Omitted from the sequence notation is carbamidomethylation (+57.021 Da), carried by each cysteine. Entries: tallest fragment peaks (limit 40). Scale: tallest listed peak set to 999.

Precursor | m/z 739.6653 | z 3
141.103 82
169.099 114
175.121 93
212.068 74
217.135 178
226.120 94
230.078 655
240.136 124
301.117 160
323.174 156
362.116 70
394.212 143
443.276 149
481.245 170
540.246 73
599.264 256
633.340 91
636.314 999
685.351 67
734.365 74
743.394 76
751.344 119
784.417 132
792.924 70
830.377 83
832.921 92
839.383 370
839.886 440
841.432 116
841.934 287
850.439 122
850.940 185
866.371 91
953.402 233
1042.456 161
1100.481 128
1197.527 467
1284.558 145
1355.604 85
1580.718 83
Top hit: DNAPAAPPQASPFSDDPNSYR
Est. probability: 0.99
Other contenders: -
Formula: C95H137N27O35
Calculated monoisotopic mass: 2215.9770 Da
Precursor mass error: -1.3 ppm
Backbone bonds with an ion: 13 of 20
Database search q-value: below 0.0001
From protein: ubiquitinyl hydrolase 1 (LOC113501340, A0A7E5WC24)
Organism: Trichoplusia ni
Precursor neutral mass: 2215.974 Da
Fragment matches:
141.10 internal AP-CO
169.10 internal AP
175.12 y1
212.07 b2-H2O
226.12 internal PQ
230.08 b2
240.14 internal APA
301.12 b3
323.17 internal PPQ
394.21 internal APPQ
481.25 internal PPQAS
540.25 b6
599.26 y10++
636.31 y5
751.34 y6
830.38 y15-H2O++
839.38 y15++
839.89 y15++ isotope
866.37 y7
953.40 y8
1100.48 y9
1197.53 y10
1284.56 y11
1355.60 y12
1580.72 y14

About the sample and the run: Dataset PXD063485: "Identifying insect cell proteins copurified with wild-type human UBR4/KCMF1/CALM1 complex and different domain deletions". Taxonomy: Trichoplusia ni. Sample conditions: strain: High Five cells; material: purified recombinant human UBR4/KCMF1/CALM1 complex with copurified insect proteins; extract: HisTrap affinity and size-exclusion purification. Proteolytic enzyme: trypsin. Mass spectrometer Orbitrap Exploris 480, fragmentation HCD.